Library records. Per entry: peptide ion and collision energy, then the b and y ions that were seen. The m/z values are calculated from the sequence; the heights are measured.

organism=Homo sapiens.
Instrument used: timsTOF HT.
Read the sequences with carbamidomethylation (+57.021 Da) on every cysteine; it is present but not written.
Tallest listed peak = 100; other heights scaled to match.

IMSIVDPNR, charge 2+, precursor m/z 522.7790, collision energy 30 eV
386.215 | 100 <y3>; 245.132 | 44 <b2>; 931.467 | 43 <y8>
600.310 | 24 <y5>; 800.426 | 18 <y7>; 501.242 | 18 <y4>
332.164 | 17 <b3>; 713.394 | 16 <y6>

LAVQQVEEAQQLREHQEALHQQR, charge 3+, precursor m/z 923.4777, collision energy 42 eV
412.255 | 100 <b4>; 573.792 | 96 <y9^2>; 1001.004 | 90 <y16^2>
747.407 | 71 <b13^2>; 505.262 | 69 <y8^2>; 1065.525 | 64 <y17^2>
1243.118 | 60 <y20^2>; 1009.008 | 55 <b17^2>; 836.935 | 54 <y13^2>
968.505 | 51 <b9>; 639.382 | 47 <b6>; 768.425 | 47 <b7>
1146.576 | 47 <y9>; 1292.652 | 30 <y21^2>; 1179.089 | 29 <y19^2>
1115.060 | 28 <y18^2>; 540.314 | 23 <b5>

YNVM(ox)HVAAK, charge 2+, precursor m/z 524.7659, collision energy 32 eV
388.255 | 100 <y4>; 672.350 | 98 <y6>; 289.187 | 59 <y3>
760.345 | 56 <b6>; 885.461 | 55 <y8>; 661.276 | 48 <b5>
771.418 | 22 <y7>

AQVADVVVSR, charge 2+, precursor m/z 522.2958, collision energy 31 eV
559.356 | 100 <y5>; 844.489 | 99 <y8>; 745.420 | 83 <y7>
460.288 | 82 <y4>; 200.103 | 79 <b2>; 674.383 | 73 <y6>
299.171 | 72 <b3>; 262.151 | 69 <y2>; 370.208 | 56 <b4>
584.304 | 53 <b6>; 361.219 | 50 <y3>; 485.235 | 50 <b5>

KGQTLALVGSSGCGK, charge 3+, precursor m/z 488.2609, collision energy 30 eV
652.272 | 100 <y7>; 415.230 | 52 <b4>; 751.340 | 46 <y8>
508.218 | 42 <y5>; 528.314 | 39 <b5>; 421.186 | 32 <y4>
595.250 | 32 <y6>; 599.351 | 26 <b6>; 811.504 | 25 <b8>
712.435 | 19 <b7>; 864.424 | 13 <y9>

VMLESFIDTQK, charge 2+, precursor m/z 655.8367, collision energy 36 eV
473.243 | 100 <b4>; 376.219 | 98 <y3>; 1080.557 | 80 <y9>
344.200 | 70 <b3>; 604.330 | 64 <y5>; 491.246 | 50 <y4>
838.430 | 42 <y7>; 967.473 | 41 <y8>; 1211.598 | 29 <y10>

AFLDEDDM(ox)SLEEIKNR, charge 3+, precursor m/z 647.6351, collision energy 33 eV
805.354 | 100 <y13^2>; 659.383 | 63 <y5>; 901.510 | 58 <y7>
625.806 | 58 <y10^2>; 683.319 | 54 <y11^2>; 988.542 | 45 <y8>
747.841 | 43 <y12^2>; 447.224 | 39 <b4>; 576.266 | 33 <b5>
788.426 | 26 <y6>; 861.896 | 26 <y14^2>; 417.257 | 23 <y3>

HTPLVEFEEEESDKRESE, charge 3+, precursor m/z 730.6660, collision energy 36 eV
239.114 | 100 <b2>; 871.374 | 51 <y14^2>; 619.263 | 49 <y10^2>
927.916 | 42 <y15^2>; 648.331 | 39 <y5>; 520.236 | 39 <y4>
824.430 | 35 <b7>; 490.220 | 35 <y8^2>; 1026.966 | 35 <y17^2>
757.318 | 32 <y12^2>; 548.319 | 31 <b5>; 477.240 | 30 <b8^2>
677.362 | 29 <b6>; 606.283 | 28 <b10^2>; 683.784 | 21 <y11^2>
324.669 | 19 <y5^2>; 979.433 | 19 <y8>; 1340.600 | 17 <b11>
850.390 | 16 <y7>; 412.719 | 16 <b7^2>; 425.699 | 16 <y7^2>
339.184 | 15 <b6^2>; 976.442 | 14 <y16^2>; 1082.515 | 14 <b9>
1542.659 | 14 <b13>; 364.135 | 14 <y3>; 449.251 | 13 <b4>
953.473 | 13 <b8>; 554.741 | 11 <y9^2>; 978.453 | 10 <b16^2>
821.839 | 10 <y13^2>; 1642.672 | 9 <y13>; 1108.475 | 7 <y9>
1513.629 | 7 <y12>; 1237.518 | 7 <y10>; 1366.560 | 6 <y11>
763.358 | 6 <y6>; 1211.558 | 6 <b10>; 913.931 | 5 <b15^2>

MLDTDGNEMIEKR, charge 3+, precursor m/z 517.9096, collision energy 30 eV
596.785 | 100 <y10^2>; 546.261 | 68 <y9^2>; 488.748 | 61 <y8^2>
710.840 | 61 <y12^2>; 432.257 | 45 <y3>; 403.215 | 44 <y6^2>
1007.381 | 44 <b9>; 654.298 | 41 <y11^2>; 976.488 | 39 <y8>
805.424 | 32 <y6>; 1192.563 | 29 <y10>; 676.381 | 24 <y5>
576.233 | 23 <b5>; 545.341 | 21 <y4>; 1307.590 | 19 <y11>
919.467 | 13 <y7>

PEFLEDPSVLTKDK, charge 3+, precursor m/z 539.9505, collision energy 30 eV
227.103 | 100 <b2>; 491.282 | 95 <y4>; 444.263 | 77 <y8^2>
390.235 | 70 <y3>; 487.255 | 65 <b4>; 703.435 | 57 <y6>
1002.547 | 39 <y9>; 604.366 | 35 <y5>; 731.325 | 34 <b6>

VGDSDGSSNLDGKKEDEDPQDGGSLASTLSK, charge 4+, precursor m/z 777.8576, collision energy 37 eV
359.156 | 100 <b4>; 448.277 | 86 <y4>; 688.339 | 82 <y14^2>
360.219 | 77 <y7^2>; 719.430 | 71 <y7>; 606.346 | 54 <y6>
272.124 | 53 <b3>; 863.483 | 51 <y9>; 920.505 | 31 <y10>
630.825 | 27 <y13^2>; 1035.532 | 24 <y11>